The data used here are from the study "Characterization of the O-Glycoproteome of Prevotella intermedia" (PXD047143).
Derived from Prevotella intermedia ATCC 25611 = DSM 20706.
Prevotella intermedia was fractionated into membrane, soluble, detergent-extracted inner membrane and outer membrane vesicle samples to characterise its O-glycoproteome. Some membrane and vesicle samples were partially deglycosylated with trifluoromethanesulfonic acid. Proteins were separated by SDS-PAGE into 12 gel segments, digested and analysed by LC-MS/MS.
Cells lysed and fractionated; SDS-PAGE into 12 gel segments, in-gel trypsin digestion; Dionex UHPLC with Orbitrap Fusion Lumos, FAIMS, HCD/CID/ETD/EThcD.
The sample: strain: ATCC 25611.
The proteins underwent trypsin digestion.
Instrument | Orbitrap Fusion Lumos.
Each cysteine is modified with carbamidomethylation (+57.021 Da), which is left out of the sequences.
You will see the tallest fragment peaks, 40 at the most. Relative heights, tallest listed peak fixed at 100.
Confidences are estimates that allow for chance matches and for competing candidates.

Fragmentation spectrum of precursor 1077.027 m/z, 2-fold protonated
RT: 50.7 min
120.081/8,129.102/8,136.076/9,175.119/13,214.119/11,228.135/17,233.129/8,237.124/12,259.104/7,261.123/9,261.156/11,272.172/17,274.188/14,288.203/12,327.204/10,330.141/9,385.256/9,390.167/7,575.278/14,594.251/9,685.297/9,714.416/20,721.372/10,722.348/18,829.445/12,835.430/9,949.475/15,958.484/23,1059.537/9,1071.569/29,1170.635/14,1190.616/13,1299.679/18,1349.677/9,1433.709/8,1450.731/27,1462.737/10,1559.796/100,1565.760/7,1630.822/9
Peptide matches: {"TYSGNAPYEVIEDSLELPR": "almost certain"}
Mods: none
Formula: C95H145N23O34
Calculated mass: 2152.0324 Da
Matched intensity: 59%
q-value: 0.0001
Peak assignments: 136.08 = Y immonium, 175.12 = y1, 233.13 = int. PY-CO, 237.12 = a2, 259.10 = int. SGN, 261.12 = int. PY, 272.17 = y2, 330.14 = int. SGNA, 385.26 = y3, 390.17 = int. PYE, 594.25 = b6, 714.42 = y6, 829.45 = y7, 958.48 = y8, 1071.57 = y9, 1170.64 = y10, 1299.68 = y11, 1462.74 = y12, 1559.80 = y13, 1630.82 = y14